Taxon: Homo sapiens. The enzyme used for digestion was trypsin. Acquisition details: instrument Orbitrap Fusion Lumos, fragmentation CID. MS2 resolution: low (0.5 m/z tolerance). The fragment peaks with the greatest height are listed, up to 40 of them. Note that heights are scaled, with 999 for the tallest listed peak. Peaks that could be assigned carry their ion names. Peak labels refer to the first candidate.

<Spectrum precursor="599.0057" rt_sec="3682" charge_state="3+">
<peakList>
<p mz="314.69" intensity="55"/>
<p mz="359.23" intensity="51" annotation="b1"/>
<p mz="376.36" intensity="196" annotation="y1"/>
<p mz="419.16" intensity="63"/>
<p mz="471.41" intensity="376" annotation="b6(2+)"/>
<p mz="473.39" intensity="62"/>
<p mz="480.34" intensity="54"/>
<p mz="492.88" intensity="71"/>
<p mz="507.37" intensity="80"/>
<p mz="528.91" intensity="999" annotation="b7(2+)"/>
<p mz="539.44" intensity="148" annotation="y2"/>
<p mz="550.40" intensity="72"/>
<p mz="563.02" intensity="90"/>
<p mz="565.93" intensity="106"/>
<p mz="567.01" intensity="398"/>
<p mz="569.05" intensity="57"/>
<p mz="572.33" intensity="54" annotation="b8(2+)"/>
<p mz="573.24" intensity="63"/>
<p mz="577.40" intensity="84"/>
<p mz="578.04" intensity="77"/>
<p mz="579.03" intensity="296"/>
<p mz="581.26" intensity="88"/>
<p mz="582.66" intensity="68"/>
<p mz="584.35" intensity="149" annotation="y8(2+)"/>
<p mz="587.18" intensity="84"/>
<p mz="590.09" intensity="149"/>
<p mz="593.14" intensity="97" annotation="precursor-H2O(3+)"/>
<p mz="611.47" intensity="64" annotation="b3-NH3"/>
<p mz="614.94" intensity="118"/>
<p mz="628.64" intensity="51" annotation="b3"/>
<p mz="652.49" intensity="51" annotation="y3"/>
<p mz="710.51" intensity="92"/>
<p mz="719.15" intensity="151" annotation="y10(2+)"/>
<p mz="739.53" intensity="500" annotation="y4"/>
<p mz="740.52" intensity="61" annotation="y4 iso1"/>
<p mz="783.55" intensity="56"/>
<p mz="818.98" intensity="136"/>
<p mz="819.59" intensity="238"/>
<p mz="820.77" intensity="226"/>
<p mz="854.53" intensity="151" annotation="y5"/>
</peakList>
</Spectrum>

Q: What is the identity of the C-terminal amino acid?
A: K = lysine.

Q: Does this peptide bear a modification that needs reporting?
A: Yes. Reportable: a TMT 6/10/11-plex tag on the N-terminus and a TMT 6/10/11-plex tag on K11.

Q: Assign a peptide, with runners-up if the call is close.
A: (tmt)-ELRPTDDSLYK(tmt)
Certainty: 0.99